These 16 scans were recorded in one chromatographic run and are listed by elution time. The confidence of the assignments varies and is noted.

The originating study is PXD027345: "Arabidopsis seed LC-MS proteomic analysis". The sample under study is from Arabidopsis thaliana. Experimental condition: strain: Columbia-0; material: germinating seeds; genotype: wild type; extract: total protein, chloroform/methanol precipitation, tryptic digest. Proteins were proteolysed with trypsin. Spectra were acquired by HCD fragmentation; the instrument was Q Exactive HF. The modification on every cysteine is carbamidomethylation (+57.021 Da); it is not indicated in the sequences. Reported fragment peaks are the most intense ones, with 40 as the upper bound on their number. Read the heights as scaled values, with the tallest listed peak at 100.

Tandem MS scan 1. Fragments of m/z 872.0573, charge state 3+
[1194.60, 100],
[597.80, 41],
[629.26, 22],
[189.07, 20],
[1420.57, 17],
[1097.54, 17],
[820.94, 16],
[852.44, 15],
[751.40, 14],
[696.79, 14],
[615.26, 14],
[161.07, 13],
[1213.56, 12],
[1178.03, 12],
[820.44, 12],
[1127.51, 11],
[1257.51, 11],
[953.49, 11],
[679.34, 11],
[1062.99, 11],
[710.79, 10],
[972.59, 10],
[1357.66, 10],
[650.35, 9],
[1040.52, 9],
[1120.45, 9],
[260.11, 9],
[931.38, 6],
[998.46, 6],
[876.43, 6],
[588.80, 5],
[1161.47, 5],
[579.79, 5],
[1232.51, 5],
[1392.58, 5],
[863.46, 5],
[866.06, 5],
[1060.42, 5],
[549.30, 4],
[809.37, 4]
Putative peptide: GMATEEEDKEHYPGSTTTTTATTR
Conf.: confident
Alternatives: none close
PTMs: none
Error: +0.0 ppm
Intensity explained: 80%
What each peak is: 549.30 is y5; 650.35 is y6; 751.40 is y7; 852.44 is y8; 953.49 is y9; 1040.52 is y10; 1097.54 is y11; 1194.60 is y12; 597.80 is y12 2+; 1357.66 is y13; 679.34 is y13 2+; 876.43 is y16 2+; 1062.99 is y19 2+; 1127.51 is y20 2+; 1178.03 is y21 2+; 1213.56 is y22 2+; 809.37 is y22 3+; 189.07 is b2; 260.11 is b3; 1120.45 is b10; 1257.51 is b11; 629.26 is b11 2+; 1420.57 is b12; 710.79 is b12 2+; 588.80 is y12-H2O 2+; 161.07 is a2; 1392.58 is a12; 866.06 is prec-H2O 3+

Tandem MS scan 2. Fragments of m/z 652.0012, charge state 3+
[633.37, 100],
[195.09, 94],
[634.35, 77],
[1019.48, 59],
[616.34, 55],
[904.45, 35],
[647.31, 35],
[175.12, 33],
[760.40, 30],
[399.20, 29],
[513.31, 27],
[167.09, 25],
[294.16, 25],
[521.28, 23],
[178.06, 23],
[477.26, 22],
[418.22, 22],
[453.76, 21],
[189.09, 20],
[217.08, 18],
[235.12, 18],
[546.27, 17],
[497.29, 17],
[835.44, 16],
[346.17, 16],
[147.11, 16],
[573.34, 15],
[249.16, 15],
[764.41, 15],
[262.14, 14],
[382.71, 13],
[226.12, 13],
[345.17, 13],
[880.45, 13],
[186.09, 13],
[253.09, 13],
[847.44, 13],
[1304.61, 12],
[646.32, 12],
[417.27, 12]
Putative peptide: GHVNLKDAVDGSITFHDK with an M+1 precursor
Conf.: confident
Alternatives: none close
PTMs: none
Intensity explained: 48%
What each peak is: 147.11 is y1; 262.14 is y2; 399.20 is y3; 546.27 is y4; 647.31 is y5; 760.40 is y6; 847.44 is y7; 904.45 is y8; 1019.48 is y9; 1304.61 is y12; 195.09 is b2; 294.16 is b3; 521.28 is b5; 764.41 is b7; 382.71 is b7 2+; 835.44 is b8; 418.22 is b8 2+; 167.09 is a2; 253.09 is internal HD

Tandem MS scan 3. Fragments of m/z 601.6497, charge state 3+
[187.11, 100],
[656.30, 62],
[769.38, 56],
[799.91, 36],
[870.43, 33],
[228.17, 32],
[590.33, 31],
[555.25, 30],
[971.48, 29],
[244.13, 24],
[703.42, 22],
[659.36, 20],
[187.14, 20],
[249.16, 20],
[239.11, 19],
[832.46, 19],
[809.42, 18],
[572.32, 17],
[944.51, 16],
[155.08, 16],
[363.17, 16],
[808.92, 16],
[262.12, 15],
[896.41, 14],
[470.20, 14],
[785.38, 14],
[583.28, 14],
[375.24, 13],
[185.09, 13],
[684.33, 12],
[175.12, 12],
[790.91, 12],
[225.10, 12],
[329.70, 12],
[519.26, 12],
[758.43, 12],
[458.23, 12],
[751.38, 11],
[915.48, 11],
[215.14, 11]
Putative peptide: VKFNTLETTLTHSSGPA
Conf.: confident
Alternatives: none close
PTMs: none
Error: +3.5 ppm
Intensity explained: 75%
What each peak is: 187.11 is y2; 244.13 is y3; 555.25 is y6; 656.30 is y7; 769.38 is y8; 870.43 is y9; 971.48 is y10; 228.17 is b2; 375.24 is b3; 590.33 is b5; 703.42 is b6; 832.46 is b7; 808.92 is b15 2+; 751.38 is y8-H2O; 572.32 is b5-H2O; 799.91 is b15-H2O 2+; 155.08 is internal GP; 187.14 is internal TL-CO; 215.14 is internal TL; 225.10 is internal HS; 239.11 is internal TH; 262.12 is internal FN; 363.17 is internal FNT; 809.42 is b15 2+ isotope

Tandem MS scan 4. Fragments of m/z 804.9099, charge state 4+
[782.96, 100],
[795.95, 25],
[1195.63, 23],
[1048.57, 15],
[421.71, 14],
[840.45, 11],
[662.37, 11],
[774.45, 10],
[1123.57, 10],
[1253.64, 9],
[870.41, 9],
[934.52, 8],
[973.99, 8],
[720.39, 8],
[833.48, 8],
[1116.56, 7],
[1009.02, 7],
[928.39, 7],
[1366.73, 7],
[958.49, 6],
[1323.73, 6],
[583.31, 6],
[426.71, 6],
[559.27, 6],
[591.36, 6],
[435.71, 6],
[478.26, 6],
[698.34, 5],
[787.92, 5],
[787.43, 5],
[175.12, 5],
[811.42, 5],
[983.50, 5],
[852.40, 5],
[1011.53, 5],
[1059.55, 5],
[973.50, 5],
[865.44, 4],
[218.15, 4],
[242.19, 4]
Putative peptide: HMKEGSSIINTTSVNAYKGNASLLDYTATK with an M+2 precursor
Conf.: fairly confident
Alternatives: none close
PTMs: none
Intensity explained: 22%
What each peak is: 583.31 is y5; 698.34 is y6; 811.42 is y7; 1011.53 is y9; 1253.64 is y12; 865.44 is y16 2+; 958.49 is y18 2+; 1009.02 is y19 2+; 1059.55 is y20 2+; 1116.56 is y21 2+; 870.41 is b8; 435.71 is b8 2+; 983.50 is b9; 852.40 is b8-H2O; 426.71 is b8-H2O 2+

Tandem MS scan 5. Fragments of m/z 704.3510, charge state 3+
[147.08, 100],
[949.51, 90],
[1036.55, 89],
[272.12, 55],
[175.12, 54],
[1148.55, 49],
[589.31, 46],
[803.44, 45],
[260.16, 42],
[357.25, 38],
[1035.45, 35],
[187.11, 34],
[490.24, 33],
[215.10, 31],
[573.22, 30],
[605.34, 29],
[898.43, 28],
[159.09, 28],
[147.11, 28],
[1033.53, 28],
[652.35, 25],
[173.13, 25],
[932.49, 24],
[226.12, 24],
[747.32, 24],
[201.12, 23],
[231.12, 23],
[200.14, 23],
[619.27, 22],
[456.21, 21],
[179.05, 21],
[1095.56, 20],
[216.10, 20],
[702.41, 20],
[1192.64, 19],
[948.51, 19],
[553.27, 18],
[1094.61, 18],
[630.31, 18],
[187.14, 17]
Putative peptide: NTVGQYESHGAFTLPGLYR with an M+1 precursor
Conf.: leaning
Alternatives: none close
What each peak is: 175.12 is y1; 605.34 is y5; 1094.61 is y10; 898.43 is y16 2+; 216.10 is b2; 949.51 is y8-NH3

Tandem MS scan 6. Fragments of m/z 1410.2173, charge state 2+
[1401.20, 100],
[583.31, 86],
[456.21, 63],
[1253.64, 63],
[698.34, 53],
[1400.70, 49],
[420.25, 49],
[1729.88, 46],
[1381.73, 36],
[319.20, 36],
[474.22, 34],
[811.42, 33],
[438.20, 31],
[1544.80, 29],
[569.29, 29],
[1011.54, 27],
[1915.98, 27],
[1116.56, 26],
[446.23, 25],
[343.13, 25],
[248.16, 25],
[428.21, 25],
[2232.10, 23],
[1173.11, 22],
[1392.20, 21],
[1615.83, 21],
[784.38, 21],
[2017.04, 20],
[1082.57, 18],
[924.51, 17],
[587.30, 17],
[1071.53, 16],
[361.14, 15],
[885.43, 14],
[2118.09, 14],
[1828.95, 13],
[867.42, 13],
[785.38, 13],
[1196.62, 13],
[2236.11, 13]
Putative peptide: EGSSIINTTSVNAYKGNASLLDYTATK with an M+1 precursor
Conf.: confident
Alternatives: none close
PTMs: none
Intensity explained: 90%
What each peak is: 248.16 is y2; 319.20 is y3; 420.25 is y4; 583.31 is y5; 698.34 is y6; 811.42 is y7; 924.51 is y8; 1011.54 is y9; 1082.57 is y10; 1196.62 is y11; 1253.64 is y12; 1381.73 is y13; 1544.80 is y14; 1615.83 is y15; 1729.88 is y16; 1828.95 is y17; 1915.98 is y18; 2017.04 is y19; 2118.09 is y20; 1116.56 is y21 2+; 1173.11 is y22 2+; 361.14 is b4; 474.22 is b5; 587.30 is b6; 2236.11 is b22; 343.13 is b4-H2O; 456.21 is b5-H2O; 569.29 is b6-H2O; 784.38 is b8-H2O; 885.43 is b9-H2O; 1071.53 is b11-H2O; 446.23 is a5; 1400.70 is prec-H2O 2+; 1401.20 is prec-NH3 2+

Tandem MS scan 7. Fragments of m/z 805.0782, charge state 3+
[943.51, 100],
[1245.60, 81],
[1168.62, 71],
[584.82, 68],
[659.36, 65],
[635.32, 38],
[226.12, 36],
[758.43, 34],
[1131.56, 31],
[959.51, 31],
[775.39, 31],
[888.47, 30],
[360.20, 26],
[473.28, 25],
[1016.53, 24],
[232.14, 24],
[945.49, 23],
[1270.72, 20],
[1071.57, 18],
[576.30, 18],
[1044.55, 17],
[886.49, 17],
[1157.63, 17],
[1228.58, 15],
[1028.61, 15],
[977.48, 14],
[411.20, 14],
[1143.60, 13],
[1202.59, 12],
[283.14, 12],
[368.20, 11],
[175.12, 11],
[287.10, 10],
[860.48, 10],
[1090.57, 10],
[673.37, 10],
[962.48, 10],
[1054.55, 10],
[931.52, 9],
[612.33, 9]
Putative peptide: NPRPFYLAGN(+0.98)NPQGQVWLQGR
Conf.: fairly confident
Alternatives: NPRPFYLAGNN(+0.98)PQGQVWLQGR [doubtful]
The fragments leave the site open.
PTMs: deamidation on N10
Error: +1.7 ppm
Intensity explained: 81%
What each peak is under the best match: 175.12 is y1; 232.14 is y2; 360.20 is y3; 473.28 is y4; 659.36 is y5; 758.43 is y6; 886.49 is y7; 943.51 is y8; 1071.57 is y9; 1168.62 is y10; 584.82 is y10 2+; 368.20 is b3; 612.33 is b5; 775.39 is b6; 888.47 is b7; 959.51 is b8; 1016.53 is b9; 1131.56 is b10; 1245.60 is b11; 1054.55 is y9-NH3; 576.30 is y10-NH3 2+; 1228.58 is b11-NH3; 860.48 is a7; 931.52 is a8; 226.12 is internal PQ; 283.14 is internal PQG; 287.10 is internal GN(+0.98)N; 411.20 is internal PQGQ

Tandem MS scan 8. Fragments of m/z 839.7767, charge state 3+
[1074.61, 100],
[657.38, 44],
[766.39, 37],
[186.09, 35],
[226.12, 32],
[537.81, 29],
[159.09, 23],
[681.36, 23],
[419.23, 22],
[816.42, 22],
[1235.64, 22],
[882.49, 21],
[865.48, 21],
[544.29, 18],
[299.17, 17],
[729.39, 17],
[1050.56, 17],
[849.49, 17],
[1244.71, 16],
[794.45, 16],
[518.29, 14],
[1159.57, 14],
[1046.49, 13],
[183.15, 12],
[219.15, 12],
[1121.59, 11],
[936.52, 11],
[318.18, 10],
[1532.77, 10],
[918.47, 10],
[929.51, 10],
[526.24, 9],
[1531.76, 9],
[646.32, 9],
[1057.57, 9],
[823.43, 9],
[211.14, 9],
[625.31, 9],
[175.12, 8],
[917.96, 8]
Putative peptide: KNAMVLPQWNVNANAALYVTNGK with an M+1 precursor
Conf.: fairly confident
Alternatives: KNAMVLPQWN(+0.98)VNANAALYVTNGK [doubtful]
Either deamidation, or the instrument picked a heavier isotope.
PTMs: none
Intensity explained: 49%
What each peak is under the best match: 318.18 is y3; 419.23 is y4; 518.29 is y5; 681.36 is y6; 794.45 is y7; 865.48 is y8; 936.52 is y9; 1050.56 is y10; 1121.59 is y11; 1235.64 is y12; 544.29 is b5; 657.38 is b6; 882.49 is b8; 226.12 is b2-NH3; 183.15 is internal LP-CO; 186.09 is internal NA; 211.14 is internal LP; 625.31 is internal PQWNV; 159.09 is immonium W

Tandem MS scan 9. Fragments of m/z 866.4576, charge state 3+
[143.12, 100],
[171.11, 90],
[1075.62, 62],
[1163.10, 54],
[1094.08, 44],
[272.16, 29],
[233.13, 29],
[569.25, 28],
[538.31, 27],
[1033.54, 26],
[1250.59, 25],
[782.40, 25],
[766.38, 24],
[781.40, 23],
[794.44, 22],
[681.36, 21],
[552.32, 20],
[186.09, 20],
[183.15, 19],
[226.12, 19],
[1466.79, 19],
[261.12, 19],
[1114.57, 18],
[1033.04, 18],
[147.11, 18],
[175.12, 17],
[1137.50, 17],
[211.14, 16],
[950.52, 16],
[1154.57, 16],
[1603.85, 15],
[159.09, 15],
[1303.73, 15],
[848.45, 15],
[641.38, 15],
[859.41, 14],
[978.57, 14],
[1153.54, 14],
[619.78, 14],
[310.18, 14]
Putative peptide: GITPYANLYHYDLPLALENKYK with an M+1 precursor
Conf.: confident
Alternatives: none close
PTMs: none
Intensity explained: 68%
What each peak is: 147.11 is y1; 310.18 is y2; 552.32 is y4; 681.36 is y5; 794.44 is y6; 978.57 is y8; 1075.62 is y9; 538.31 is y9 2+; 1303.73 is y11; 1466.79 is y12; 1603.85 is y13; 1033.04 is y17 2+; 1114.57 is y18 2+; 1163.10 is y19 2+; 171.11 is b2; 272.16 is b3; 848.45 is y7-NH3; 143.12 is a2; 183.15 is internal LP-CO; 186.09 is internal AN; 211.14 is internal LP; 233.13 is internal PY-CO; 261.12 is internal PY; 1033.54 is y17 2+ isotope

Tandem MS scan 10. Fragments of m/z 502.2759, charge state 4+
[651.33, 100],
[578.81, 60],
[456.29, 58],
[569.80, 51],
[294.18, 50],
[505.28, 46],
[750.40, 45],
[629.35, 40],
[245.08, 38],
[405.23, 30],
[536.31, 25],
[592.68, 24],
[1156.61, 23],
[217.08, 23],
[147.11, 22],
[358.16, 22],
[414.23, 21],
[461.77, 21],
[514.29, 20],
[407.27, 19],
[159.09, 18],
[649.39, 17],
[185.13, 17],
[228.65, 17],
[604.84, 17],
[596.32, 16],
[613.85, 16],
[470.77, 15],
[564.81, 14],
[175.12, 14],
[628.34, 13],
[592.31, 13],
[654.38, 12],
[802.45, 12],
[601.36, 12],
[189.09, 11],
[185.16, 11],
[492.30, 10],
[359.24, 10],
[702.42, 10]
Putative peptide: LAVHAHPTLSEVVDELFK with an M+1 precursor
Conf.: confident
Alternatives: none close
PTMs: none
Intensity explained: 72%
What each peak is: 147.11 is y1; 294.18 is y2; 407.27 is y3; 536.31 is y4; 651.33 is y5; 750.40 is y6; 185.13 is b2; 492.30 is b5; 629.35 is b6; 414.23 is b8 2+; 470.77 is b9 2+; 514.29 is b10 2+; 1156.61 is b11; 578.81 is b11 2+; 628.34 is b12 2+; 405.23 is b8-H2O 2+; 461.77 is b9-H2O 2+; 505.28 is b10-H2O 2+; 569.80 is b11-H2O 2+; 601.36 is a6; 189.09 is internal SE-CO; 217.08 is internal SE; 245.08 is internal DE; 358.16 is internal DEL

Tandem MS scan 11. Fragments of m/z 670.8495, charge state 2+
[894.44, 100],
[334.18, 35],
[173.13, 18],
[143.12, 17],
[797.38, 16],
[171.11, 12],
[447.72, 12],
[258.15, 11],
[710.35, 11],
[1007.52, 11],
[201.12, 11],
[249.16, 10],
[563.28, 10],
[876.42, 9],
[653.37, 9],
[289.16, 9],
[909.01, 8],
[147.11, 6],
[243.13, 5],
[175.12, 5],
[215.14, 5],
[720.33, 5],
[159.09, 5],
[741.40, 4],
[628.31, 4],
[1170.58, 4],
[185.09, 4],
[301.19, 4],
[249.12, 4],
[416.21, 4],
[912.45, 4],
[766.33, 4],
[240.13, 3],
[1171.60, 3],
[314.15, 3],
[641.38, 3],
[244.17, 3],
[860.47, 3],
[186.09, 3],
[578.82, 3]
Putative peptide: GLYLPSFFN(-17.03)TAK
Conf.: leaning
Alternatives: none close
What each peak is: 147.11 is y1; 416.21 is y4; 563.28 is y5; 710.35 is y6; 797.38 is y7; 894.44 is y8; 447.72 is y8 2+; 1007.52 is y9; 1170.58 is y10; 171.11 is b2; 334.18 is b3; 201.12 is y2-NH3; 301.19 is y3-H2O; 876.42 is y8-H2O; 143.12 is a2; 185.09 is internal PS

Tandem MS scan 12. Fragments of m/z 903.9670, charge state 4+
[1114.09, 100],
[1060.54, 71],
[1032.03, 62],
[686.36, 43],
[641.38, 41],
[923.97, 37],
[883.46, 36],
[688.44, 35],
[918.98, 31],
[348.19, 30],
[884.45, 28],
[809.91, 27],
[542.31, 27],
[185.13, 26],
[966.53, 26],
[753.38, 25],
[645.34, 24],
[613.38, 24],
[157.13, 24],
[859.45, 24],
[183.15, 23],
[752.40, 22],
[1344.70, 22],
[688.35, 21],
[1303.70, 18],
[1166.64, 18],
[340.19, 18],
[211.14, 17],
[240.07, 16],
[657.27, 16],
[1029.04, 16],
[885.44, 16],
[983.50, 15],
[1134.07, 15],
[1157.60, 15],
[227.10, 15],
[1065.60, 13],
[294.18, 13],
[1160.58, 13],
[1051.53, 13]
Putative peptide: LAYIKVPSLEDDFGPEAGEYLHTVTLGSGKEFK with an M+2 precursor
Conf.: fairly confident
Alternatives: none close
PTMs: none
Intensity explained: 50%
What each peak is: 294.18 is y2; 752.40 is y7; 966.53 is y9; 1065.60 is y10; 1166.64 is y11; 1303.70 is y12; 883.46 is y16 2+; 918.98 is y17 2+; 983.50 is y18 2+; 1032.03 is y19 2+; 688.35 is y19 3+; 1060.54 is y20 2+; 1134.07 is y21 2+; 185.13 is b2; 348.19 is b3; 688.44 is b6; 1344.70 is b12; 1051.53 is y20-H2O 2+; 157.13 is a2; 227.10 is internal PE; 657.27 is internal PSLEDD

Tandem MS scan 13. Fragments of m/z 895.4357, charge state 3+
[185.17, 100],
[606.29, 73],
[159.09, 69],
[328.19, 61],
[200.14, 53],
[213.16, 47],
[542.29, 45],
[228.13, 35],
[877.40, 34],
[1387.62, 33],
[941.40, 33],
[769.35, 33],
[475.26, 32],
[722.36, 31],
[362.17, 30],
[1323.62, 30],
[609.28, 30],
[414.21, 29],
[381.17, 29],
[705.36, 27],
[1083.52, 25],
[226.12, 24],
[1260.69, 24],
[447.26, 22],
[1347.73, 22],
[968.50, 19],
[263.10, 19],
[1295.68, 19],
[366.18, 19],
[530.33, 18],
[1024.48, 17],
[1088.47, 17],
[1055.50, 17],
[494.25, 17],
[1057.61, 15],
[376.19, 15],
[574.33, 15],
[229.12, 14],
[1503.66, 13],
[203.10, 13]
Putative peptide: VLDFVIGWHLDPTTFGDYPQSM(+15.99)K with an M+2 precursor
Conf.: fairly confident
Alternatives: none close
PTMs: oxidation on M22
Intensity explained: 70%
What each peak is: 606.29 is y5; 769.35 is y6; 941.40 is y8; 1088.47 is y9; 1387.62 is y12; 213.16 is b2; 328.19 is b3; 475.26 is b4; 574.33 is b5; 1295.68 is b11; 542.29 is y5-CH4SO; 705.36 is y6-CH4SO; 877.40 is y8-CH4SO; 1024.48 is y9-CH4SO; 1323.62 is y12-CH4SO; 185.17 is a2; 447.26 is a4; 203.10 is internal TT; 226.12 is internal PQ; 229.12 is internal LD; 263.10 is internal DF; 362.17 is internal DFV; 366.18 is internal HLD; 376.19 is internal LDF; 494.25 is internal IGWH; 159.09 is immonium W

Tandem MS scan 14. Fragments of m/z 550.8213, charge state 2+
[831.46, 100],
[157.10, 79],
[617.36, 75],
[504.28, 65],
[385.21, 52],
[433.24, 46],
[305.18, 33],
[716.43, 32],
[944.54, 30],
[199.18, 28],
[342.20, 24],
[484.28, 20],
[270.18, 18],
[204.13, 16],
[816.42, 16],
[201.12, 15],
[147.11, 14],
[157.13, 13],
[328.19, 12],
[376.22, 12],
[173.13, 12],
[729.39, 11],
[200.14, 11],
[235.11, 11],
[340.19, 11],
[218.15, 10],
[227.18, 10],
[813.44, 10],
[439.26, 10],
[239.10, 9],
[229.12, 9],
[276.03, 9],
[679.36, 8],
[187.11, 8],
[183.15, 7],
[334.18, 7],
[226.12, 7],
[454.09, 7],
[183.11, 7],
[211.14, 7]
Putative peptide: (+43.01)-LIDVLAGATGK
Conf.: fairly confident
Alternatives: none close
PTMs: carbamylation on the N-terminus
Error: +3.9 ppm
Intensity explained: 73%
What each peak is: 147.11 is y1; 204.13 is y2; 305.18 is y3; 376.22 is y4; 433.24 is y5; 504.28 is y6; 617.36 is y7; 716.43 is y8; 831.46 is y9; 944.54 is y10; 157.10 is b1; 270.18 is b2; 385.21 is b3; 484.28 is b4; 187.11 is y2-NH3; 813.44 is y9-H2O; 201.12 is internal ID-CO; 229.12 is internal ID; 328.19 is internal IDV

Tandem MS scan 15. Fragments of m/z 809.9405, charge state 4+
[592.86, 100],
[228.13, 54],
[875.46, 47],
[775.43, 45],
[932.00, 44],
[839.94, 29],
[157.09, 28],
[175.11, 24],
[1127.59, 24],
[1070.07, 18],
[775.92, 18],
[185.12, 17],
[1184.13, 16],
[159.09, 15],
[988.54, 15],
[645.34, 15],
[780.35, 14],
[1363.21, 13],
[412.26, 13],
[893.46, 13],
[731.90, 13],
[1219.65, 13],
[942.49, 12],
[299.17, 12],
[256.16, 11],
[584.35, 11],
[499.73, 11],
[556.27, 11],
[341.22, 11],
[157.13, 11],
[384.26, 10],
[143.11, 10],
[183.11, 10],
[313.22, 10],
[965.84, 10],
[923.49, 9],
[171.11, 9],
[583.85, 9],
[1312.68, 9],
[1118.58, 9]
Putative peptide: GVALAVTDAALDYILAESYDPVYGARPIRR with an M+1 precursor
Conf.: confident
Alternatives: none close
PTMs: none
Intensity explained: 54%
What each peak is: 592.86 is y10 2+; 731.90 is y12 2+; 839.94 is y14 2+; 875.46 is y15 2+; 932.00 is y16 2+; 988.54 is y17 2+; 1070.07 is y18 2+; 1127.59 is y19 2+; 1184.13 is y20 2+; 1219.65 is y21 2+; 1312.68 is y23 2+; 1363.21 is y24 2+; 965.84 is y26 3+; 341.22 is b4; 412.26 is b5; 584.35 is y10-NH3 2+; 923.49 is y16-NH3 2+; 1118.58 is y19-H2O 2+; 384.26 is a5

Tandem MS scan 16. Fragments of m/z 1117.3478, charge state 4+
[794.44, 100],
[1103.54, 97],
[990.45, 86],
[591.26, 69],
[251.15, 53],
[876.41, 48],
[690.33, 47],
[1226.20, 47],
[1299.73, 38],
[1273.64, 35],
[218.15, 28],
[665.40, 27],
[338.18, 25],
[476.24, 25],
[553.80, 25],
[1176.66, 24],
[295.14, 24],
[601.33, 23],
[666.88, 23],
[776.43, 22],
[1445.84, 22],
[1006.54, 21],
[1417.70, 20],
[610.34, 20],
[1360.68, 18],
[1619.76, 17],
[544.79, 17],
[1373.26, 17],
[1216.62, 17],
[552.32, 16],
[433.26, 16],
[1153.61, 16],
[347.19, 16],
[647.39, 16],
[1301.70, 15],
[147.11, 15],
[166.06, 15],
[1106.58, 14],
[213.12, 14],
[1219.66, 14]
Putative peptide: IHSITLEPNTILLPLLLHSDMVFFVDSGSGILNWVDEEAK with an M+3 precursor
Conf.: confident
Alternatives: none close
PTMs: none
Intensity explained: 95%
What each peak is: 147.11 is y1; 218.15 is y2; 347.19 is y3; 476.24 is y4; 591.26 is y5; 690.33 is y6; 876.41 is y7; 990.45 is y8; 1103.54 is y9; 1216.62 is y10; 1273.64 is y11; 1360.68 is y12; 1417.70 is y13; 1619.76 is y15; 1153.61 is y31 3+; 251.15 is b2; 338.18 is b3; 552.32 is b5; 665.40 is b6; 794.44 is b7; 1106.58 is b10; 553.80 is b10 2+; 1219.66 is b11; 610.34 is b11 2+; 666.88 is b12 2+; 1445.84 is b13; 1176.66 is b21 2+; 1226.20 is b22 2+; 1299.73 is b23 2+; 1373.26 is b24 2+; 433.26 is b4-H2O; 647.39 is b6-H2O; 776.43 is b7-H2O; 544.79 is b10-H2O 2+; 601.33 is b11-H2O 2+; 295.14 is internal FF